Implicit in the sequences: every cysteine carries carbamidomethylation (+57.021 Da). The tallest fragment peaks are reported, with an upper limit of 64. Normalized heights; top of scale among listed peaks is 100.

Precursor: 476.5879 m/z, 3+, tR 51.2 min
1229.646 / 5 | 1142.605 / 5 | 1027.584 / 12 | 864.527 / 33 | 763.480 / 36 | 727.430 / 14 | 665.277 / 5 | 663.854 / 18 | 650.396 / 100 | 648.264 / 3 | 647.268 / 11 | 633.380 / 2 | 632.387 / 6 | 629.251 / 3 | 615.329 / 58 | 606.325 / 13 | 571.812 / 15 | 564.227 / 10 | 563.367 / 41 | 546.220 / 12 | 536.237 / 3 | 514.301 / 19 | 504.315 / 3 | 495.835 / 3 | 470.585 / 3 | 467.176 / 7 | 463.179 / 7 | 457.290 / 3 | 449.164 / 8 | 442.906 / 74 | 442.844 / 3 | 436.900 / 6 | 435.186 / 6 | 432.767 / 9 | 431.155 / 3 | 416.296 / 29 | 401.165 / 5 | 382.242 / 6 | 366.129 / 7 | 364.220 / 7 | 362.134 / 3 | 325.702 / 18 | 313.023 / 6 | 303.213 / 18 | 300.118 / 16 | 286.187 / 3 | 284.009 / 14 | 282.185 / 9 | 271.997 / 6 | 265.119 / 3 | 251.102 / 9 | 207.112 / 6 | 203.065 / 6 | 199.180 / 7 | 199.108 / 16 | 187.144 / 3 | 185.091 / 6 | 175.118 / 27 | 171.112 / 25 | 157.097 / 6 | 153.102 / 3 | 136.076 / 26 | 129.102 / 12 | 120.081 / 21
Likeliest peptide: TPSDYTLSFLKR [very strong, 99%]
Mods: none
Elemental formula: C65H102N16O20
Monoisotopic mass: 1426.7456 Da
Error: -2.6 ppm
Intensity explained: 85%
Taxon: Homo sapiens
Identified fragments:
1229.646 / 5 (y10) | 1142.605 / 5 (?) | 1027.584 / 12 (y8) | 864.527 / 33 (y7) | 763.480 / 36 (y6) | 727.430 / 14 (?) | 665.277 / 5 (b6) | 663.854 / 18 (y11 2+) | 650.396 / 100 (y5) | 648.264 / 3 (?) | 647.268 / 11 (b6-H2O) | 633.380 / 2 (?) | 632.387 / 6 (y5-H2O) | 629.251 / 3 (?) | 615.329 / 58 (y10 2+) | 606.325 / 13 (y10-H2O 2+) | 571.812 / 15 (y9 2+) | 564.227 / 10 (b5) | 563.367 / 41 (y4) | 546.220 / 12 (b5-H2O) | 536.237 / 3 (a5) | 514.301 / 19 (y8 2+) | 504.315 / 3 (?) | 495.835 / 3 (?) | 470.585 / 3 (precursor-H2O 3+) | 467.176 / 7 (internal SDYT) | 463.179 / 7 (internal PSDY) | 457.290 / 3 (?) | 449.164 / 8 (?) | 442.906 / 74 (y11 3+) | 442.844 / 3 (?) | 436.900 / 6 (?) | 435.186 / 6 (?) | 432.767 / 9 (y7 2+) | 431.155 / 3 (?) | 416.296 / 29 (y3) | 401.165 / 5 (b4) | 382.242 / 6 (y6 2+) | 366.129 / 7 (internal SDY) | 364.220 / 7 (?) | 362.134 / 3 (?) | 325.702 / 18 (y5 2+) | 313.023 / 6 (?) | 303.213 / 18 (y2) | 300.118 / 16 (internal PSD) | 286.187 / 3 (y2-NH3) | 284.009 / 14 (?) | 282.185 / 9 (y4 2+) | 271.997 / 6 (?) | 265.119 / 3 (internal YT) | 251.102 / 9 (?) | 207.112 / 6 (?) | 203.065 / 6 (internal SD) | 199.180 / 7 (?) | 199.108 / 16 (b2) | 187.144 / 3 (?) | 185.091 / 6 (internal PS) | 175.118 / 27 (y1) | 171.112 / 25 (a2) | 157.097 / 6 (internal PS-CO) | 153.102 / 3 (?) | 136.076 / 26 (immonium Y) | 129.102 / 12 (?) | 120.081 / 21 (immonium F)

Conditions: Sample organism: Homo sapiens. Fragmentation by HCD.